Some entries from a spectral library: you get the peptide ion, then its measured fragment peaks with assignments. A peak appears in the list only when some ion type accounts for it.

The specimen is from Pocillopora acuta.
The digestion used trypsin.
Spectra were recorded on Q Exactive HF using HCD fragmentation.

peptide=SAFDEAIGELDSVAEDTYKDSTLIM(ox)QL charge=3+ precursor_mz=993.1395
215.140,106 (internal TL);
242.150,754 (y2-H2O);
243.133,576 (y2-NH3);
245.076,147 (internal DE);
260.161,488 (y2);
261.127,243 (internal IM(ox));
263.104,335 (internal FD);
276.101,689 (internal M(ox)Q);
300.156,131 (internal IGE);
306.145,124 (b3);
316.113,356 (internal DEA);
343.200,113 (y3-CH4SO);
389.184,237 (y3-H2O);
390.169,237 (y3-NH3);
392.144,155 (internal FDE);
403.157,122 (b4-H2O);
407.196,999 (y3);
415.184,119 (internal GELD);
421.170,201 (b4);
463.183,267 (internal AFDE);
520.283,159 (y4);
532.202,238 (b5-H2O);
550.210,166 (b5);
603.239,488 (b6-H2O);
621.250,668 (b6);
716.322,107 (b7-H2O);
734.328,232 (b7);
791.369,108 (b8);
821.428,111 (y7);
902.396,118 (b9-H2O);
920.393,166 (b9);
1064.551,136 (y9);
1148.525,116 (b11);
1227.629,118 (y10);
1405.653,98 (b14);
1423.651,129 (b26^2);
1443.685,128 (y12);
1643.792,183 (y14);
1724.817,160 (y15-H2O)
Estimated confidence: very strong, 99%